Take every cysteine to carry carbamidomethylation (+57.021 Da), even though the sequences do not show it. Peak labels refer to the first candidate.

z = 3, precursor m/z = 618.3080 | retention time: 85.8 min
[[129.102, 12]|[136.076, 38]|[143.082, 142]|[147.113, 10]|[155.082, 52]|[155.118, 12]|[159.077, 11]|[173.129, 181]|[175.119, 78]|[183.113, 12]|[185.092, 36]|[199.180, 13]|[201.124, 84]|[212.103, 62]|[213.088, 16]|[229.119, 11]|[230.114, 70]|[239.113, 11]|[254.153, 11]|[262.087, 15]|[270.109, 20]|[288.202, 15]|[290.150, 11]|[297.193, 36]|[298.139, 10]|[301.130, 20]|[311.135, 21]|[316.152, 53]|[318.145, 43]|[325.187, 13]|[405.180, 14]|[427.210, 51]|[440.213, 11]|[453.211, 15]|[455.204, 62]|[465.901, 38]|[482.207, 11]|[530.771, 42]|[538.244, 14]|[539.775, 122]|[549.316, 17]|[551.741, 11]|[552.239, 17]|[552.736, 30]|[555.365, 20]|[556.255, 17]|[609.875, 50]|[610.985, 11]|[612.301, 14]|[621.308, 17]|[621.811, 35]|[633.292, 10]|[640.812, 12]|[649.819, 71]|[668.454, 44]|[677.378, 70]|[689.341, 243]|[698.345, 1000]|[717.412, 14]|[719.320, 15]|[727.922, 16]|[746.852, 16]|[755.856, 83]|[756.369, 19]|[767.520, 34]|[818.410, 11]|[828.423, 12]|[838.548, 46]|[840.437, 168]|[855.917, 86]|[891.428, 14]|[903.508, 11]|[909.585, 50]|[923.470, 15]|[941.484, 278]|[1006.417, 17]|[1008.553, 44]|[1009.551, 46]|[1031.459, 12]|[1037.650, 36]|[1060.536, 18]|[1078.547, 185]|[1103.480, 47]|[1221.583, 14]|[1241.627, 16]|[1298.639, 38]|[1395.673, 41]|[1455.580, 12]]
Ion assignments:
- Y immonium, 136.076
- b2, 143.082
- internal-PG, 155.082
- internal-AS, 159.077
- internal-SL-CO, 173.129
- y1, 175.119
- internal-SL-H2O, 183.113
- internal-DP-CO, 185.092
- internal-SL, 201.124
- b3-H2O, 212.103
- internal-DP, 213.088
- internal-LD, 229.119
- b3, 230.114
- internal-HT, 239.113
- internal-DPG, 270.109
- y2, 288.202
- internal-SLD-H2O, 298.139
- internal-YH, 301.130
- internal-SLD, 316.152
- internal-PGY, 318.145
- b4-H2O, 325.187
- b5-H2O, 440.213
- internal-PGYH, 455.204
- y8-H2O^2+, 530.771
- y8^2+, 539.775
- y4, 549.316
- internal-PGYHT, 556.255
- b7, 612.301
- y9^2+, 621.308
- y10-H2O^2+, 640.812
- y10^2+, 649.819
- y5, 677.378
- y11-H2O^2+, 689.341
- y11^2+, 698.345
- internal-PGYHTY, 719.320
- y12-H2O^2+, 746.852
- y12^2+, 755.856
- y6, 840.437
- y14^2+, 855.917
- y15^2+, 891.428
- y7-H2O, 923.470
- y7, 941.484
- y8-H2O, 1060.536
- y8, 1078.547
- y10, 1298.639
- y11, 1395.673
Leading candidate: AASLDPGYHTYQNFLR
P(correct): 99%
Not ruled out: nothing close
Theoretical neutral mass: 1851.8904 Da | Source protein: Receptor for retinol uptake STRA6 (Stra6, O70491) | Location: 557-572 | Residues whose order the peaks leave open: N13-F14

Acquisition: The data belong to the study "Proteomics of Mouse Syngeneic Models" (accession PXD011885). The sample under study is from Mus musculus. Sample details: strain: RENCA; tumor type: renal cancer; extract: membrane-enriched fraction. The protein sample was treated with trypsin for digestion. The peptide ions were fragmented by HCD; the mass spectrometer was Q Exactive.